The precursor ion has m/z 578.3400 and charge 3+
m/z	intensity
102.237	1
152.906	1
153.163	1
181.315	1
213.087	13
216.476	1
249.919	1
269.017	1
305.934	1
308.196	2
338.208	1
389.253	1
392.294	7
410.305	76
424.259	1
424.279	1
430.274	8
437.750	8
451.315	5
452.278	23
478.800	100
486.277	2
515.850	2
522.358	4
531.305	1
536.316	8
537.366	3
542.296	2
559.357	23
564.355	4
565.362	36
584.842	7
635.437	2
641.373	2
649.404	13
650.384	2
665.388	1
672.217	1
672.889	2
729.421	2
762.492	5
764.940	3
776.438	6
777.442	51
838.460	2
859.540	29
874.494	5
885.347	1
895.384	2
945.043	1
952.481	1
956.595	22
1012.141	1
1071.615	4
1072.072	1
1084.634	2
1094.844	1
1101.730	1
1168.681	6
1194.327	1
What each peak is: {"y3 +TLR": 389.253, "y4 +F": 536.316, "y5 +L": 649.404, "y6 +I": 762.492, "y7 +P": 859.540, "y7^2": 430.274, "y8 +P": 956.595, "y8^2": 478.800, "y9 +D": 1071.615, "y10 +P": 1168.681, "y10^2": 584.842, "y11^2 +L": 641.373, "b1 +(itraq8)-F": 452.278, "b2 +L": 565.362, "b4 +PD": 777.442, "b5 +P": 874.494, "b7 +PI": 1084.634, "a1": 424.279, "a2": 537.366, "int(PD)": 213.087, "int(PPI)": 308.196}
Rank 1: (itraq8)-FLPDPPILFTLR
ID confidence: 0.90
Precursor error: -14.3 ppm | Explained intensity: 66% | Bond coverage: 9 of 11 | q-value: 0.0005 | From protein: Uncharacterized protein (PTTT1_LOCUS4324, A0A8J9WZW6) | Taxon: Phaeodactylum tricornutum | Observed mass: 1731.998 Da

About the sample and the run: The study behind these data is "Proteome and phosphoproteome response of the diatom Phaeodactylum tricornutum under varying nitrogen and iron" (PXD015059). The sample analysed here came from Phaeodactylum tricornutum. For digestion, trypsin was used. Instrument of acquisition: LTQ Orbitrap Velos.